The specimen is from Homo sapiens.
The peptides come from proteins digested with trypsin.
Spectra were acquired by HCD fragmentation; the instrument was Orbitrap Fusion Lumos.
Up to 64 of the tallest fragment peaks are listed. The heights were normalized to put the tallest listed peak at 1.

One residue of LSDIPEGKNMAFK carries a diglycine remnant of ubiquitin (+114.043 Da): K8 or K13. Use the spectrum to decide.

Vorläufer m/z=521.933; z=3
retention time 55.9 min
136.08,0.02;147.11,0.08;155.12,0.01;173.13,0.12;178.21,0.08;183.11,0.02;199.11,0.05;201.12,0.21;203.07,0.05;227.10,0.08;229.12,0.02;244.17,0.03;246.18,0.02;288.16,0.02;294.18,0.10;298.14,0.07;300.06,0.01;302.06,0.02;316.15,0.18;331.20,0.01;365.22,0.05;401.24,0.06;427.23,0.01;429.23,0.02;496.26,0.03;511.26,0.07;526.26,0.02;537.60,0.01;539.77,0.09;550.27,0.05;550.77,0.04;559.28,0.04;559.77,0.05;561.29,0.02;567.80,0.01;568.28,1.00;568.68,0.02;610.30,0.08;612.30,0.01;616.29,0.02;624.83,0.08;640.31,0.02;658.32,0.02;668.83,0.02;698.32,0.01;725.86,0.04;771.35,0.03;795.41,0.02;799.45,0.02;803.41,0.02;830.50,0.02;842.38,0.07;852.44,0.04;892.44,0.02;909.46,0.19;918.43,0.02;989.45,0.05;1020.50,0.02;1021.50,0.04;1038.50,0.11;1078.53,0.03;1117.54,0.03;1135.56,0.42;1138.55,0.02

Checked against y1 at 147.11, y2 at 294.18 and y3 at 365.22: K8 fits, no fit for K13. The modified site is K8, giving LSDIPEGK[GG]NMAFK.

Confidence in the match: 99%
Fragment assignments: [(147.11, "y1"), (173.13, "a2"), (183.11, "y3(2+)"), (199.11, "internal PE-CO"), (201.12, "b2"), (203.07, "internal SD"), (227.10, "internal PE"), (229.12, "internal DI"), (288.16, "a3"), (294.18, "y2"), (298.14, "b3-H2O"), (316.15, "b3"), (365.22, "y3"), (401.24, "a4"), (429.23, "b4"), (496.26, "y4"), (526.26, "internal PEGK[GG]"), (559.28, "y9-H2O(2+)"), (559.77, "y9-NH3(2+)"), (568.28, "y9(2+)"), (610.30, "y5"), (624.83, "y10(2+)"), (640.31, "internal PEGK[GG]N"), (725.86, "y12(2+)"), (771.35, "internal PEGK[GG]NM"), (852.44, "y6"), (892.44, "y7-NH3"), (909.46, "y7"), (1020.50, "y8-H2O"), (1038.50, "y8"), (1117.54, "y9-H2O"), (1135.56, "y9")]